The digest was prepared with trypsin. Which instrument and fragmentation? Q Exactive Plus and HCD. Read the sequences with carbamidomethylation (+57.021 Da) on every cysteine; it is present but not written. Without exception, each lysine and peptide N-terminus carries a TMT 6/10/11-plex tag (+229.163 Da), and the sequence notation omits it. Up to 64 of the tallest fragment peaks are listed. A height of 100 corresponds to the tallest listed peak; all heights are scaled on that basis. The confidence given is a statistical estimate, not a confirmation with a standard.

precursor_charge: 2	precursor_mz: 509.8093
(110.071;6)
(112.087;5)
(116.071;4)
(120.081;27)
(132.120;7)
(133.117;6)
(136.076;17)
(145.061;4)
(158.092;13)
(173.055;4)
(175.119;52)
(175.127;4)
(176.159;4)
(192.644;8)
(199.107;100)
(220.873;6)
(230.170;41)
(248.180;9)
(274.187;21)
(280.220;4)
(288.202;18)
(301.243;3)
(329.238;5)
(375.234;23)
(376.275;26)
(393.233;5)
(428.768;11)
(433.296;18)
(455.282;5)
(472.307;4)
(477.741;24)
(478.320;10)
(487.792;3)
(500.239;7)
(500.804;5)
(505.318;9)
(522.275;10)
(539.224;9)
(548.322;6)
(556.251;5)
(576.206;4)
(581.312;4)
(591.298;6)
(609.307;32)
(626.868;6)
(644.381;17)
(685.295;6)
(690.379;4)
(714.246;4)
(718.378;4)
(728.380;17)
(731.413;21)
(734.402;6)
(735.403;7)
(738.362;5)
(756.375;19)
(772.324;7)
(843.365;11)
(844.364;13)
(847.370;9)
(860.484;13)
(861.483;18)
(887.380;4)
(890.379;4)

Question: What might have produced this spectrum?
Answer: VVTDSIR
Estimated probability: 0.95

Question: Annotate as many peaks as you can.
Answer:
  112.087 immonium R-17
  158.092 y1-17
  175.119 y1
  230.170 tag ion
  288.202 y2
  301.243 a1
  329.238 b1
  375.234 y3
  500.804 p-18(2+)
  644.381 b4
  690.379 y6
  731.413 b5

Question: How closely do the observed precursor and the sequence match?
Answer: Theory gives m/z 509.8084; the error is then +1.9 ppm.

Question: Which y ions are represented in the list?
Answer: y1, y2, y3 and y6.